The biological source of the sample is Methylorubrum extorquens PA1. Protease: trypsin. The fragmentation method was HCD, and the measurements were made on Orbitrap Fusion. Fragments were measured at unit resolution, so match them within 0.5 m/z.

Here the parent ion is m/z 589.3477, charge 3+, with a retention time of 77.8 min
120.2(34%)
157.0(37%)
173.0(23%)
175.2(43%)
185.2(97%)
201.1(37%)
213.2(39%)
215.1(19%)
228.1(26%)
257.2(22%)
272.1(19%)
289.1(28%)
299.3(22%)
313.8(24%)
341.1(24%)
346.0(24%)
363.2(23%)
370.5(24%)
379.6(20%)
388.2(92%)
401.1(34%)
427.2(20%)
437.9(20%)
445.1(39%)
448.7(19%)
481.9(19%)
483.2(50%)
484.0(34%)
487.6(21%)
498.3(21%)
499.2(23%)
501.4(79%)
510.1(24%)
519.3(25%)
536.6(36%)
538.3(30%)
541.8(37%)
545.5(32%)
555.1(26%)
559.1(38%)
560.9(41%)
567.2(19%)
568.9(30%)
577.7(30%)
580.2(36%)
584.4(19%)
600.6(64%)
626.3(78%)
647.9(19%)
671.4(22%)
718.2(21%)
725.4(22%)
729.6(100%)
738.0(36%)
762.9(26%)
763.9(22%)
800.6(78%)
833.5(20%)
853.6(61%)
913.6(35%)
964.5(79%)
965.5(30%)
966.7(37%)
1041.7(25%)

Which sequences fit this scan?
KGAALNAVQIAEVLVNR (prob. 0.99)

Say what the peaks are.
175.2	y1
501.4	y4
600.6	y5
729.6	y6
800.6	y7
913.6	y8
1041.7	y9
257.2	b3
626.3	b7
313.8	b7++
725.4	b8
363.2	b8++
853.6	b9
427.2	b9++
966.7	b10
519.3	b11++
538.3	b6-NH3

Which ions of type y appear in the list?
y1, y4, y5, y6, y7, y8 and y9.